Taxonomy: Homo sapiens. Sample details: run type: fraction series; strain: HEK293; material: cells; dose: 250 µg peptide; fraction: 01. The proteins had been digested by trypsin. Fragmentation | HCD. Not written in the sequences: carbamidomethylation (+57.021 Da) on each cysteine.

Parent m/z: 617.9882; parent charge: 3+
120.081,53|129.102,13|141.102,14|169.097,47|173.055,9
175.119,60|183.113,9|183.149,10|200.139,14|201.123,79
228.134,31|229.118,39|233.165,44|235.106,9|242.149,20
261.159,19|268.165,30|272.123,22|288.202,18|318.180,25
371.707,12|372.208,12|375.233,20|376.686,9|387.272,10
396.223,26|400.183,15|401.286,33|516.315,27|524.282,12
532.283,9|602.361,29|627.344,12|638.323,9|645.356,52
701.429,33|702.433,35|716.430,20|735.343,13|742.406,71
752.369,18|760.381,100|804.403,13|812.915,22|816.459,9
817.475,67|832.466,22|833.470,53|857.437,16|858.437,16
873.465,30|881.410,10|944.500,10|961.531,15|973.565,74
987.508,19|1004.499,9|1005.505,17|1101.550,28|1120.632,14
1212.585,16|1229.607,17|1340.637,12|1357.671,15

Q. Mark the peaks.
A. 175.119 (y1); 200.139 (a2); 228.134 (b2); 268.165 (internal-PAV); 288.202 (y2); 396.223 (b4); 401.286 (y3); 516.315 (y4); 524.282 (internal-PAVQQ); 627.344 (y5-H2O); 638.323 (internal-PAVQQN); 645.356 (y5); 760.381 (y6); 804.403 (y14-NH3++); 812.915 (y14++); 873.465 (y7); 987.508 (y8); 1101.550 (y9); 1212.585 (y10-NH3); 1229.607 (y10); 1340.637 (y11-NH3); 1357.671 (y11)

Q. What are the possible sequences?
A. [Carbamyl]-ALPAVQQNNLDEDLIR
ID confidence: 0.99

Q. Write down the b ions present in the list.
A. b2 and b4.

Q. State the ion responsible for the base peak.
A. m/z 760.381, ion y6, the last 6 residues (DEDLIR), charge 1+.